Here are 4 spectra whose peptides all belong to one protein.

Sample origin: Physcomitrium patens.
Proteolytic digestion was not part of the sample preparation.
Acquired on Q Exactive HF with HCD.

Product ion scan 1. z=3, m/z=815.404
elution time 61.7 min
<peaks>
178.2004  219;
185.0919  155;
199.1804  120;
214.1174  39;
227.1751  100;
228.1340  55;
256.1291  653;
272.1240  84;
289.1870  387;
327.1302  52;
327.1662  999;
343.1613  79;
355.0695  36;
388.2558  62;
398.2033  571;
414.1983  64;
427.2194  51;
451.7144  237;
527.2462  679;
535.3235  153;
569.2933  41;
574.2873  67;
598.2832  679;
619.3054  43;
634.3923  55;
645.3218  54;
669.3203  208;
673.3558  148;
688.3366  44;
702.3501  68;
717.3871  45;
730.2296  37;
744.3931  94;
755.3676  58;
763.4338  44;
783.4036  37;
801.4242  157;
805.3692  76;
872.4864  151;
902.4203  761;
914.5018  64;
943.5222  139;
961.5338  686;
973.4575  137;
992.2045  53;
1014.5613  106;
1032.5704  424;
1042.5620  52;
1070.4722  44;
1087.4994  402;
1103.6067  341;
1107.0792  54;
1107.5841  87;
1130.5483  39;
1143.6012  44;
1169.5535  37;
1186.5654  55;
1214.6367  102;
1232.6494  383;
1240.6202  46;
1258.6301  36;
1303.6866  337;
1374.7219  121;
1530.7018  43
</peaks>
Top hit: ILGEASMVIQDTVNAPGERISDE, 0.99
Annotation: y5 (619.31), y7 (805.37), y8 (902.42), y8(2+) (451.71), y9 (973.46), y10 (1087.50), y11 (1186.57), y14 (1530.70), b2 (227.18), b7 (702.35), b8 (801.42), b9 (914.50), b10 (1042.56), b12 (1258.63), y10-NH3 (1070.47), y11-NH3 (1169.55), b8-H2O (783.40), b12-H2O (1240.62), a2 (199.18), a10 (1014.56)

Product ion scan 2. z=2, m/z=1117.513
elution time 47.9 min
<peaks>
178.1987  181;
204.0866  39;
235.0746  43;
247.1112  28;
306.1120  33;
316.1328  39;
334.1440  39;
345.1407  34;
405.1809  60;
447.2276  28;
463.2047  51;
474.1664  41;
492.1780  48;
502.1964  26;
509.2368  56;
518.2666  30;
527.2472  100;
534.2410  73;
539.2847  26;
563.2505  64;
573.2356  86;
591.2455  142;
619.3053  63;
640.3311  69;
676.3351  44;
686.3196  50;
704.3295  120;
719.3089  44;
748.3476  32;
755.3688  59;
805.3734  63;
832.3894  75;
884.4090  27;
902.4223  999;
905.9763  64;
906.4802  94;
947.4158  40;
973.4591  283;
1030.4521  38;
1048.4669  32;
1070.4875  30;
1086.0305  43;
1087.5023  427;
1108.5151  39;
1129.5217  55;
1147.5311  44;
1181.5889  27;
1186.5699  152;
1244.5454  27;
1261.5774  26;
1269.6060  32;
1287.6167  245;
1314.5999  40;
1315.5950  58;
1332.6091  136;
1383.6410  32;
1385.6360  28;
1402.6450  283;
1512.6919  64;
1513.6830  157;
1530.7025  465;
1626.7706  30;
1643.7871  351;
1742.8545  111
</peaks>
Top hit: GEASM[+15.9949]VIQDTVNAPGERISDE, 0.99
Annotation: y4 (463.20), y5 (619.31), y6 (748.35), y7 (805.37), y8 (902.42), y9 (973.46), y10 (1087.50), y11 (1186.57), y12 (1287.62), y13 (1402.65), y14 (1530.70), y15 (1643.79), y16 (1742.85), b4 (345.14), b5 (492.18), b6 (591.25), b7 (704.33), b8 (832.39), b9 (947.42), b10 (1048.47), b11 (1147.53), b12 (1261.58), b13 (1332.61), y8-H2O (884.41), y12-H2O (1269.61), y14-H2O (1512.69), y14-NH3 (1513.68), y15-NH3 (1626.77), b5-H2O (474.17), b6-CH4SO (527.25), b6-H2O (573.24), b7-CH4SO (640.33), b7-H2O (686.32), b10-H2O (1030.45), b11-H2O (1129.52), b12-NH3 (1244.55), b13-H2O (1314.60), b13-NH3 (1315.60), a6 (563.25), a7 (676.34), p-H2O(2+) (1108.52), SM[+15.9949] internal (235.07), M[+15.9949]V internal (247.11), ASM[+15.9949] internal (306.11), SM[+15.9949]V-H2O internal (316.13), SM[+15.9949]V internal (334.14), ASM[+15.9949]V internal (405.18), SM[+15.9949]VI internal (447.23)

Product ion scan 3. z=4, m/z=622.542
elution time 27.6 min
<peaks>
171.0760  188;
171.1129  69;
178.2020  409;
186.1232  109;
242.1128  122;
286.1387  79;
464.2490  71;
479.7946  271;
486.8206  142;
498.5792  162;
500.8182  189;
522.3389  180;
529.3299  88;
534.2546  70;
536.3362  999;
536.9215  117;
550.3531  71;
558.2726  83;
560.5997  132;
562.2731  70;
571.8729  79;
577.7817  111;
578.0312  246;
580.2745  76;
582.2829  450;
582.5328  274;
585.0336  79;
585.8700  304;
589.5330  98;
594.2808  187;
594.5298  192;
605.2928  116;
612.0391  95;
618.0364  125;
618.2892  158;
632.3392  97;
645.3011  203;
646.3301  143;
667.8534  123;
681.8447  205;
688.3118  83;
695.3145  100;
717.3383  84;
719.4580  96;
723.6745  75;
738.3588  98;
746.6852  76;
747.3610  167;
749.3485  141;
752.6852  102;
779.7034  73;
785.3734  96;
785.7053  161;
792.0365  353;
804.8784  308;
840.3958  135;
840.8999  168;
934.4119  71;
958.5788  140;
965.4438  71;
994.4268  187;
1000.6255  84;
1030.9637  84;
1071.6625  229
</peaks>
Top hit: [+42.0106]-AGAGKMSYADMAKTKGNDAKESVD, 0.99
Annotation: y9 (934.41), y11(2+) (582.28), y12(2+) (646.33), y13(2+) (681.84), y14(2+) (747.36), y14(3+) (498.58), y15(2+) (804.88), y15(3+) (536.92), y16(2+) (840.40), y16(3+) (560.60), y18(2+) (965.44), y19(2+) (1030.96), y21(3+) (749.35), y23(3+) (792.04), y23(4+) (594.28), b2 (171.08), b3 (242.11), b6 (558.27), b7 (645.30), b10 (994.43), b23(3+) (785.37), y14-H2O(2+) (738.36), p-H2O(4+) (618.04), p-NH3(4+) (618.29), y23(4+)+i (594.53), b23(3+)+i (785.71), y16(2+)+i (840.90)

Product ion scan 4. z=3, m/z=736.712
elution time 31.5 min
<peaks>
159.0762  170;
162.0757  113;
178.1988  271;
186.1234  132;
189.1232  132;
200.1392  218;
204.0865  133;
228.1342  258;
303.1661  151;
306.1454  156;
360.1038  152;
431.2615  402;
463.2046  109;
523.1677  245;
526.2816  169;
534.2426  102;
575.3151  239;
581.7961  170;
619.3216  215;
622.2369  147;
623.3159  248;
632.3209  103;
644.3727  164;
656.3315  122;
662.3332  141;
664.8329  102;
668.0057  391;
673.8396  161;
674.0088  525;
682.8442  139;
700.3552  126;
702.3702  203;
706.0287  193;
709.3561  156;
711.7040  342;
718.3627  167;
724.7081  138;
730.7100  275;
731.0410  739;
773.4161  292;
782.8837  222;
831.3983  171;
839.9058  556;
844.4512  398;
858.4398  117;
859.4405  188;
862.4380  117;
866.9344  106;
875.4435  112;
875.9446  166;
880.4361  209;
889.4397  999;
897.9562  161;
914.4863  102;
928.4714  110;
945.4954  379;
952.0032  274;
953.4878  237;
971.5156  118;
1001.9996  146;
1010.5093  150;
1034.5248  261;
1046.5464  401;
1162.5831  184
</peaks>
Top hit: SAFGKGAKDTAQTTAENVKNLG, 0.99
Annotation: y2 (189.12), y3 (303.17), y4 (431.26), y6 (644.37), y7 (773.42), y8 (844.45), y9 (945.50), y10 (1046.55), y17(2+) (859.44), y19(2+) (952.00), b2 (159.08), b3 (306.15), b7 (619.32), b9 (862.44), b11 (1034.52), b12 (1162.58), b12(2+) (581.80), b13(2+) (632.32), b14(2+) (682.84), b15(2+) (718.36), b16(2+) (782.88), b17(2+) (839.91), b18(2+) (889.44), b19(2+) (953.49), b20(2+) (1010.51), y9-NH3 (928.47), y18-H2O(2+) (914.49), b15-H2O(2+) (709.36), b17-NH3(2+) (831.40), b18-H2O(2+) (880.44), b20-NH3(2+) (1002.00), p-H2O(3+) (730.71), p-NH3(3+) (731.04), GK internal (186.12), AK internal (200.14), NL internal (228.13)

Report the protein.
Uncharacterized protein (LOC112285801, A9SSU4).

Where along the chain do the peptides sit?
AGAGKMSYADMAKTKGNDAKESVD (2-25), SAFGKGAKDTAQTTAENVKNLG (43-64), ILGEASMVIQDTVNAPGERISDE (613-635), GEASMVIQDTVNAPGERISDE (615-635).

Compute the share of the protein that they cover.
69 of 635 residues covered (11%).